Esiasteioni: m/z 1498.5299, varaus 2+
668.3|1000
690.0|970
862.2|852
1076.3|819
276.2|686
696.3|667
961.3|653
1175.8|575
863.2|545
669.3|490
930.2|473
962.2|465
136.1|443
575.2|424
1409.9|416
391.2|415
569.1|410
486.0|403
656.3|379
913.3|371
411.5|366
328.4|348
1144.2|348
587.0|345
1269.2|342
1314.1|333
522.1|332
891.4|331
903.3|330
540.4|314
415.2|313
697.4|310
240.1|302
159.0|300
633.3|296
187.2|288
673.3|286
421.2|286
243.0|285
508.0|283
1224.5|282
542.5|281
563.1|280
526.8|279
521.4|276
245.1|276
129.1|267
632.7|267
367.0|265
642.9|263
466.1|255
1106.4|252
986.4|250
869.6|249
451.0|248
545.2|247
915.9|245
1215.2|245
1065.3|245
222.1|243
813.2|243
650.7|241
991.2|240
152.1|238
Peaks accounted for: nothing assigned
Call: not identified

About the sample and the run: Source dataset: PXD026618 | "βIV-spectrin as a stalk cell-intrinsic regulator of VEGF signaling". Organism: Mus musculus. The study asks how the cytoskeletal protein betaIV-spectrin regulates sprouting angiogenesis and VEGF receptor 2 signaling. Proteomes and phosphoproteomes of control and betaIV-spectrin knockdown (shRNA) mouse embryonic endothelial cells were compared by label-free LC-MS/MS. Experimental condition: material: endothelial cells; extract: phosphopeptide enrichment, TiO2. Data acquired on Orbitrap Fusion Lumos. Fragment masses are of low resolution, good to about 0.5 m/z.